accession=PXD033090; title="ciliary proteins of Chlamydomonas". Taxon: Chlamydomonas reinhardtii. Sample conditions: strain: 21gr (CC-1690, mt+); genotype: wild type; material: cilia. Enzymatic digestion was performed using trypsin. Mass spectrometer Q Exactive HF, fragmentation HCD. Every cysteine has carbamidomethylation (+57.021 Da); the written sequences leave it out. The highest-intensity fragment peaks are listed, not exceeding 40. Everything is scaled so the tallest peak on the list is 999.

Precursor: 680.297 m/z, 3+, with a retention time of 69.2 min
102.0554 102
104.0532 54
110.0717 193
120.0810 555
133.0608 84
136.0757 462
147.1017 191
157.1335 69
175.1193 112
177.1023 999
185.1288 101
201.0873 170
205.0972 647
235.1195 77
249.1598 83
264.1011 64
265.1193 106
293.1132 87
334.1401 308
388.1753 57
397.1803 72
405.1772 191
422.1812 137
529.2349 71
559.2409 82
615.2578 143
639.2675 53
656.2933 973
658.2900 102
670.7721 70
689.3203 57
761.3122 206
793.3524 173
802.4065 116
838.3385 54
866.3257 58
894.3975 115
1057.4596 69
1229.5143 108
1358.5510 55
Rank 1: GFEALYEGDYTHPHSCR
Estimated probability: 99%
Also possible: n/a
Calculated monoisotopic mass: 2037.8639 Da; Share of listed intensity explained: 88%; Backbone bonds with an ion: 13 of 16; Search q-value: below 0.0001; Species: Chlamydomonas reinhardtii; Order not fixed by the main ion series: G1-F2, G8-D9, S15-C16
Ion assignments:
m/z 175.1193: y1
m/z 422.1812: y3
m/z 559.2409: y4
m/z 656.2933: y5
m/z 793.3524: y6
m/z 397.1803: y6^2
m/z 894.3975: y7
m/z 1057.4596: y8
m/z 529.2349: y8^2
m/z 1229.5143: y10
m/z 615.2578: y10^2
m/z 1358.5510: y11
m/z 761.3122: y12^2
m/z 205.0972: b2
m/z 334.1401: b3
m/z 405.1772: b4
m/z 639.2675: y5-17
m/z 388.1753: y6-18^2
m/z 670.7721: y11-18^2
m/z 177.1023: a2
m/z 157.1335: int(AL-28)
m/z 185.1288: int(AL)
m/z 201.0873: int(EA)
m/z 235.1195: int(HP)
m/z 265.1193: int(YT)
m/z 293.1132: int(YE)
m/z 102.0554: Imm-E
m/z 110.0717: Imm-H
m/z 120.0810: Imm-F
m/z 136.0757: Imm-Y